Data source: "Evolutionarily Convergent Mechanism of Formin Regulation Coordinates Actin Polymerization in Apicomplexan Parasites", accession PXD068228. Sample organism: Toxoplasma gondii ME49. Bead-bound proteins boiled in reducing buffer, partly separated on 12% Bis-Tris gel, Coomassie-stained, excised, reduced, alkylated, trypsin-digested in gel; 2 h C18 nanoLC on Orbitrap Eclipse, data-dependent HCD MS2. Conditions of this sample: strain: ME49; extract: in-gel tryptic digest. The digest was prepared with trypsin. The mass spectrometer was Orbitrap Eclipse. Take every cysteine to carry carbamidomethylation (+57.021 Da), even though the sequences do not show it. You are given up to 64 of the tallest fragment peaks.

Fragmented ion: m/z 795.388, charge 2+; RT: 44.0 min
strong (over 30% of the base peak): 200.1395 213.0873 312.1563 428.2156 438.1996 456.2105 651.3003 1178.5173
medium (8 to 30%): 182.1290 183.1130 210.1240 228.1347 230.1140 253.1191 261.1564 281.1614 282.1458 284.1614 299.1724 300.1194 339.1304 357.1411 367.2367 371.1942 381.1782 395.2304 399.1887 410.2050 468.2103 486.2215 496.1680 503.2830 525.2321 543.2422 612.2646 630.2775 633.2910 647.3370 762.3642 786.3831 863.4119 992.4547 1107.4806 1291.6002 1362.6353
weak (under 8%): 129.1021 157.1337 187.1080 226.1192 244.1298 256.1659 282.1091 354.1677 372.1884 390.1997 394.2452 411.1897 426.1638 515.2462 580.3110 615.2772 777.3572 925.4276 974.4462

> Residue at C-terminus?
Lysine, symbol K.

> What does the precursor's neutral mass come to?
Subtract 1.00728 from the m/z and multiply the result by 2: 1588.761 Da.

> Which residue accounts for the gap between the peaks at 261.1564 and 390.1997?
They sit 129.0433 apart, and that matches glutamate (E) (residue mass 129.0426).

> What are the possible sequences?
QVALADETDGSLENK (prob. 0.99)

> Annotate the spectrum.
1178.5173 = y11 | 200.1395 = a2 | 1107.4806 = y10 | 1362.6353 = y13 | 647.3370 = y6 | 299.1724 = b3 | 228.1347 = b2 | 1291.6002 = y12 | 281.1614 = b3-H2O | 786.3831 = precursor-H2O^2+ | 863.4119 = y8 | 261.1564 = y2 | 992.4547 = y9 | 762.3642 = y7 | 395.2304 = b4-NH3 | 503.2830 = y4 | 210.1240 = b2-H2O | 371.1942 = internal ALAD | 282.1458 = b3-NH3 | 129.1021 = y1-H2O | 390.1997 = y3 | 372.1884 = y3-H2O | 580.3110 = b6-H2O | 244.1298 = y2-NH3 | 974.4462 = y9-H2O | 925.4276 = b9-H2O | 394.2452 = b4-H2O | 256.1659 = internal ALA

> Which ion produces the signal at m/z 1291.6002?
The peak at m/z 1291.6002 belongs to y12, i.e. the last 12 residues (LADETDGSLENK), charge 1+.

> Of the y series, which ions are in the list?
y2, y3, y4, y6, y7, y8, y9, y10, y11, y12 and y13.

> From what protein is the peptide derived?
Uncharacterized protein (TGME49_258970, S8F418), residues 75 to 89.

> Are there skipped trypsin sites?
None present.